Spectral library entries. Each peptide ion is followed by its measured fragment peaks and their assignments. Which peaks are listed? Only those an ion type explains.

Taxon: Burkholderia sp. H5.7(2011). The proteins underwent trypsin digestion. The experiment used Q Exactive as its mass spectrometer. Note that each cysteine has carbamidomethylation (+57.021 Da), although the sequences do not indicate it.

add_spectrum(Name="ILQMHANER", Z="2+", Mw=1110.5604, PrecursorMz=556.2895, data={86.097: (100, "immonium L/I"), 885.399: (85, "y_7"), 626.301: (78, "y_5"), 757.341: (78, "y_6"), 199.181: (60, "a_2"), 434.691: (55, "y_7-NH3²⁺"), 499.746: (45, "y_8²⁺"), 101.072: (43, "immonium Q"), 489.242: (38, "y_4"), 434.199: (31, "y_7-H2O²⁺"), 355.234: (28, "b_3"), 175.119: (27, "y_1"), 227.175: (22, "b_2"), 868.368: (17, "y_7-NH3"), 313.654: (17, "y_5²⁺"), 110.072: (16, "immonium H"), 242.150: (16, "internal LQ"), 186.087: (14, "internal AN"), 84.045: (14, "immonium E-H2O"), 443.206: (13, "y_7²⁺"), 418.206: (12, "y_3"), 998.489: (12, "y_8"), 379.173: (11, "y_6²⁺"), 867.386: (9, "y_7-H2O")})
Certainty: very strong